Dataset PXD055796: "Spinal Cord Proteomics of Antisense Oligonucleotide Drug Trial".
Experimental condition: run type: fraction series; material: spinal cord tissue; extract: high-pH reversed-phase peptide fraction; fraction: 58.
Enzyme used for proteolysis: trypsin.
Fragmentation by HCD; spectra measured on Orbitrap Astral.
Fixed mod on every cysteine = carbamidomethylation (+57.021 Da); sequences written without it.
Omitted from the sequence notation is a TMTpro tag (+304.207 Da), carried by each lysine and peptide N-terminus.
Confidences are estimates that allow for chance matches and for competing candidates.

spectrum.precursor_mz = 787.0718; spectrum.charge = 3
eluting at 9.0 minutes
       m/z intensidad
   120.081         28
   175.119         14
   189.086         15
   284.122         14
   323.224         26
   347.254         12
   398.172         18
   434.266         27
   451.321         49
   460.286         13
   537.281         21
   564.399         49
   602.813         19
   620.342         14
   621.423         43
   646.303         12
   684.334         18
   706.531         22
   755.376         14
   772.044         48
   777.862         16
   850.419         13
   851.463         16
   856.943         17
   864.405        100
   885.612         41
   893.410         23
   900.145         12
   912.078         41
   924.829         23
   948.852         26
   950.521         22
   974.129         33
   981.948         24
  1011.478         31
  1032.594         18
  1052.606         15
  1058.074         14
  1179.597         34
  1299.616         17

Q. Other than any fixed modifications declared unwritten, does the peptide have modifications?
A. No, there is none to report.

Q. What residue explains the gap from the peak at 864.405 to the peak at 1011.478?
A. Difference 147.073, in line with phenylalanine (F) (residue mass 147.068).

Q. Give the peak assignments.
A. [(864.405, "b4"), (564.399, "y2"), (451.321, "y1"), (621.423, "y3"), (1011.478, "b5"), (120.081, "immonium F"), (1032.594, "y7"), (284.122, "internal PDA"), (620.342, "b2")]

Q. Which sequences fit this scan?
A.
  EWEDFSTQPDAQGLK - 0.99

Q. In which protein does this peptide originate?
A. Protein angel homolog 1 (ANGEL1, Q9UNK9), residues 222 to 236.